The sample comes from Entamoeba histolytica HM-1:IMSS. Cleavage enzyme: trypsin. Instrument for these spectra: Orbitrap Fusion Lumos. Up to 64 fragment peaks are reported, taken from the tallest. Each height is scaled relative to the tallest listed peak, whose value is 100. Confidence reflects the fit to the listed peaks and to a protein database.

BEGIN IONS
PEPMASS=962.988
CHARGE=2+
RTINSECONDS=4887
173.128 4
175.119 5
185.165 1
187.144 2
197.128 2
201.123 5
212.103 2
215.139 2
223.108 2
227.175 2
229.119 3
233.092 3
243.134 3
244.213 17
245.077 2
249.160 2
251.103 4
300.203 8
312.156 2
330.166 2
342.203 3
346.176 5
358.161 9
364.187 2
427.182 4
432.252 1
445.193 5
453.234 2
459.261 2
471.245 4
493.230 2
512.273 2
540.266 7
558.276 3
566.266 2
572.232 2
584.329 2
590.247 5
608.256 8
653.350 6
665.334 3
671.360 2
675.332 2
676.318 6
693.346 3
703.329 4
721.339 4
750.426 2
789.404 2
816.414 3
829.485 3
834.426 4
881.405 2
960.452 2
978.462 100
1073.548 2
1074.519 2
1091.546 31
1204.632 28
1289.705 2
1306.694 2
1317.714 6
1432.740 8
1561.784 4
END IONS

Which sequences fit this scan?
YSIEDILLPSEVNNYR (99%)

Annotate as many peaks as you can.
173.13 -> int SI-CO | 175.12 -> y(1) | 201.12 -> int SI | 215.14 -> int IE-CO | 223.11 -> a(2) | 227.18 -> int IL | 229.12 -> int DI | 233.09 -> b(2)-H2O | 243.13 -> int IE | 245.08 -> int ED | 251.10 -> b(2) | 312.16 -> int SIE-H2O | 330.17 -> int SIE | 342.20 -> int DIL | 346.18 -> b(3)-H2O | 358.16 -> int IED | 364.19 -> b(3) | 445.19 -> int SIED | 471.25 -> int IEDI | 493.23 -> b(4) | 566.27 -> y(4) | 590.25 -> b(5)-H2O | 608.26 -> b(5) | 665.33 -> y(5) | 693.35 -> a(6) | 703.33 -> b(6)-H2O | 721.34 -> b(6) | 816.41 -> b(7)-H2O | 834.43 -> b(7) | 881.41 -> y(7) | 960.45 -> y(8)-H2O | 978.46 -> y(8) | 1074.52 -> y(9)-NH3 | 1091.55 -> y(9) | 1204.63 -> y(10) | 1317.71 -> y(11) | 1432.74 -> y(12) | 1561.78 -> y(13)